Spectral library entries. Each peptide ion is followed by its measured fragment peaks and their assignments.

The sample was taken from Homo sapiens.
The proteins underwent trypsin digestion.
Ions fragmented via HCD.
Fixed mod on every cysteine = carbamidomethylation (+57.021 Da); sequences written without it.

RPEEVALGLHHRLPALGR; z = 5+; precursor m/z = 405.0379
101.072 4
102.056 18 immonium E
110.072 14 immonium H
112.087 4 immonium R-NH3
130.050 7
143.118 8 internal VA-CO
157.109 2 y(1)-H2O
157.134 22 internal AL-CO
171.113 7 internal VA
174.095 2
175.119 5 y(1)
183.113 5
185.129 8 internal AL
187.144 67
195.113 9
196.492 17
201.124 3
215.139 9
237.135 3 b(2)-NH3
241.082 4
242.150 5 internal ALG
254.161 50 b(2)
257.161 5 y(5)^2+
261.127 3
308.172 5 internal GLH
333.192 8
345.225 3 y(3)
352.878 20 y(9)^3+
355.209 3 a(3)
357.712 5
365.194 10 b(3)-H2O
383.204 28 b(3)
390.572 3 y(10)^3+
390.907 3 y(10)^3+ isotope
391.754 10 y(7)^2+
393.230 4
409.580 25 y(11)^3+
416.262 4 y(4)
435.775 2
447.274 39 y(12)^3+
460.284 46 y(8)^2+
470.953 37 y(13)^3+
480.228 3
481.231 5
484.252 21 a(4)
503.976 4 y(14)^3+
512.247 67 b(4)
513.315 19 y(5)
520.300 5 y(9)-NH3^2+
528.813 39 y(9)^2+
540.988 3
583.321 4 a(5)
585.355 12 y(10)^2+
593.313 17
594.316 43
605.352 6 y(11)-NH3^2+
611.316 13 b(5)
613.866 100 y(11)^2+
626.400 6 y(6)
661.894 3 y(12)-NH3^2+
670.408 23 y(12)^2+
682.352 3 b(6)
705.926 15 y(13)^2+
707.399 5
Reliability: 99%

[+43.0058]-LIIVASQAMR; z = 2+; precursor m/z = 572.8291
120.081 45
129.102 46 a(1)
130.066 13
130.086 12
133.061 6
133.086 30
136.076 14
143.118 10 internal VA-CO
147.102 4
147.113 18
157.097 47 b(1)
157.134 10
158.057 8
169.134 7
170.060 13
171.113 7 internal VA
175.119 29 y(1)
175.133 5
177.113 6
183.114 3
183.150 15
185.129 7
185.165 24 internal IV-CO
197.129 7
199.181 31 internal II-CO
200.140 7
201.124 8
204.135 9
211.144 8
213.160 16 internal IV
216.098 6 internal SQ
227.176 22 internal II
228.135 9
242.187 9 a(2)
258.145 6 internal VAS
270.182 87 b(2)
277.217 3
286.674 10
306.160 8 y(2)
327.203 12
362.204 19
377.197 8 y(3)
383.266 38 b(3)
426.237 3
442.278 8
475.291 5
482.338 10 b(4)
505.256 7 y(4)
506.272 6
530.365 6
556.338 8
592.288 40 y(5)
635.315 7
645.322 6
663.325 97 y(6)
672.380 9
733.392 6
736.370 8
744.404 3
762.393 100 y(7)
800.428 6
871.466 7
875.478 67 y(8)
988.570 14 y(9)
Reliability: 99%

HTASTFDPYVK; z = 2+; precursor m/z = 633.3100
129.102 26 y(1)-H2O
130.087 13 y(1)-NH3
136.076 12 immonium Y
147.113 21 y(1)
166.098 9
173.092 4 internal TA
175.119 10
189.087 11 internal ST
195.088 11
199.181 4
209.104 7
211.120 7 a(2)
215.139 4
217.082 12
223.155 5
228.170 5 y(2)-H2O
233.128 10 internal PY-CO
239.114 41 b(2)
244.166 8
246.181 26 y(2)
248.114 8
261.124 25 internal PY
298.657 7
322.189 7
346.125 5
360.192 14 internal PYV
409.244 5 y(3)
429.193 6 b(8)^2+
459.247 13
468.260 5
506.298 100 y(4)
518.221 4
524.216 6
526.228 4
546.232 9
568.242 5
588.765 4
596.307 17
601.270 7
610.279 9
623.274 5
624.307 24 precursor-H2O^2+
627.282 6
645.297 4 b(6)
649.328 4
672.294 5
672.791 5
711.333 9
724.304 6
741.321 5
742.315 40 b(7)-H2O
751.414 7
760.326 49 b(7)
839.365 4 b(8)-H2O
842.372 14
881.414 8
956.480 5 y(8)
1002.430 8 b(9)-H2O
1020.444 11 b(9)
1027.511 23 y(9)
1039.482 5
1041.467 6
1128.556 15 y(10)
1138.543 5
Reliability: 99%